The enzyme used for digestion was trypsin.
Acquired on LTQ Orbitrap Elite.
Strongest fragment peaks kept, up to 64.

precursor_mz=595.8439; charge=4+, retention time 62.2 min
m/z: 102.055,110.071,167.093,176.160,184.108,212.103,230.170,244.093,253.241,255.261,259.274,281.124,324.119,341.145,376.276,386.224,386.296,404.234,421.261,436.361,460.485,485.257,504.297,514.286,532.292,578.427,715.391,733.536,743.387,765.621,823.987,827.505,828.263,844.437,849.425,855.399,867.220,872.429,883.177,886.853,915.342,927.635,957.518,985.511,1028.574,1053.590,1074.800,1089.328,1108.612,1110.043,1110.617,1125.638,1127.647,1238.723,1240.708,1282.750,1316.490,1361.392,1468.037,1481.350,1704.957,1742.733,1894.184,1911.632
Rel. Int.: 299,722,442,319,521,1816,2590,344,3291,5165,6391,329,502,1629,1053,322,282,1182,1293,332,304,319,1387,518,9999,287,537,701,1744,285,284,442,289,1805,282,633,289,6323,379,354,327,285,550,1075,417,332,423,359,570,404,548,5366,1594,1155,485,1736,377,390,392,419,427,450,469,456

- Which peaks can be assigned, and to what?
  y1 = 376.276, y2 = 733.536, b2 = 404.234, b3 = 532.292, b5 = 743.387, b6 = 872.429, b7 = 985.511, b2-H2O = 386.224, b3-H2O = 514.286, b6-NH3 = 855.399, a3 = 504.297, a5 = 715.391, a6 = 844.437, a7 = 957.518, internal PNE = 341.145, immonium E = 102.055, immonium H = 110.071, tag ion = 230.170

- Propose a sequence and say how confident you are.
  (tmt)-SSQPNEILPSNNHK(tmt)K(tmt) (high)

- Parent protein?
  SCP domain-containing protein (MGAL_10B029064, A0A8B6EJQ6), residues 88 to 102.

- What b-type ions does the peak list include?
  b2, b3, b5, b6 and b7.

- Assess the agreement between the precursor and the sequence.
  Compared with the calculated m/z (595.8442), the error amounts to -0.6 ppm.